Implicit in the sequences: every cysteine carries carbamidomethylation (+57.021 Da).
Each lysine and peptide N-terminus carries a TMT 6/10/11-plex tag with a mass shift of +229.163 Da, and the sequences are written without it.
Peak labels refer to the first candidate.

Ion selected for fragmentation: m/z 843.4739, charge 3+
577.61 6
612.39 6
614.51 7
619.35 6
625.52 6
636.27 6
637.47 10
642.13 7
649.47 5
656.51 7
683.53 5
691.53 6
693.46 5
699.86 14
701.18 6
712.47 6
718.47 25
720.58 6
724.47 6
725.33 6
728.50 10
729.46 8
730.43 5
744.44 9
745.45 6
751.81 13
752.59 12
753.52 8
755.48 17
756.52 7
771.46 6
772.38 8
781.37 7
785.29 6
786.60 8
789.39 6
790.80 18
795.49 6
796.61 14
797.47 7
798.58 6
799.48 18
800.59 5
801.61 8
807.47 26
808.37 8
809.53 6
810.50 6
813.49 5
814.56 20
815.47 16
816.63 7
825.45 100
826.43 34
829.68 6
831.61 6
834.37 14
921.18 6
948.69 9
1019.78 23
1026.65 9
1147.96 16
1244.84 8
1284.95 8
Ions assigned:
801.61 → y(7)
948.69 → y(8) +F
1019.78 → y(9) +A
1284.95 → y(11) +HQ
614.51 → b(4)
814.56 → b(6) +SI
1026.65 → b(8) +PD
1244.84 → b(10) +AF
691.53 → b(11)++ +H
755.48 → b(12)++ +Q
921.18 → b(15)++ +AFL
683.53 → b(5)-H2O
796.61 → b(6)-H2O
797.47 → b(6)-H2O 13C
Best match: AELASIPDAFHQAFLTVLLSR (prob. 0.99)
Explained intensity: 21%; Backbone bonds with an ion: 9 of 20; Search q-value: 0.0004; Protein's organism: Mus musculus

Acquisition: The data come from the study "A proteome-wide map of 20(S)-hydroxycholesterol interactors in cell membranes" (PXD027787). The sample is from Mus musculus. Sample details: strain: NIH3T3; material: cell lysate; extract: biotinylated 20(S)-hydroxycholesterol probe pulldown; method: TMT10plex labelling, real-time search. Digestion enzyme: trypsin. Fragmentation | CID. Fragments were measured at unit resolution, so match them within 0.5 m/z.